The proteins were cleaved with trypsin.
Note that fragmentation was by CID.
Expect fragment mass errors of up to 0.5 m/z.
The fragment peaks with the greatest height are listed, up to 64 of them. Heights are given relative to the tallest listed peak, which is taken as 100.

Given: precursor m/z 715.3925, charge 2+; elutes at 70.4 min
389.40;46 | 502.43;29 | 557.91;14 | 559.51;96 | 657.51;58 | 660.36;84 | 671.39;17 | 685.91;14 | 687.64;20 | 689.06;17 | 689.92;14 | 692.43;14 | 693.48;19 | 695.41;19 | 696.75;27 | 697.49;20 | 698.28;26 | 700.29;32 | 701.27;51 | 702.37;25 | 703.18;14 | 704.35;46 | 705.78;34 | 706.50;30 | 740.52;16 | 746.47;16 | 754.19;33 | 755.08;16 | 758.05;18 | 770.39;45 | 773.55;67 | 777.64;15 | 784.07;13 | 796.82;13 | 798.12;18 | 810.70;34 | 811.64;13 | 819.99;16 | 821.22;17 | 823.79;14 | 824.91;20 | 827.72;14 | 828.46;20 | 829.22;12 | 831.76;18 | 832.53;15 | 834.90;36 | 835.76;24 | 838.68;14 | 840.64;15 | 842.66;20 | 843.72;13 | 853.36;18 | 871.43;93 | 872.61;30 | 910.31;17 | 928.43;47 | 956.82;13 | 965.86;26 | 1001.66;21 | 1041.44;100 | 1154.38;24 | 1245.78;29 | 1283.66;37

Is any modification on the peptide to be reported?
No reportable modification.

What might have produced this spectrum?
AIDEEVITGILEK
Assignment confidence: 0.99
Competing matches: none

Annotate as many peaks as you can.
389.40: y3, 502.43: y4, 559.51: y5, 660.36: y6, 773.55: y7, 872.61: y8, 1001.66: y9, 1245.78: y11, 657.51: b6, 770.39: b7, 871.43: b8, 928.43: b9, 1041.44: b10, 1283.66: b12, 853.36: b8-H2O, 706.50: prec-H2O++

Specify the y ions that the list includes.
y3, y4, y5, y6, y7, y8, y9 and y11.

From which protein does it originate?
hydroxyacid-oxoacid transhydrogenase (A0A8W8N6S3), residues 451 to 463 (shared; other genes: 1).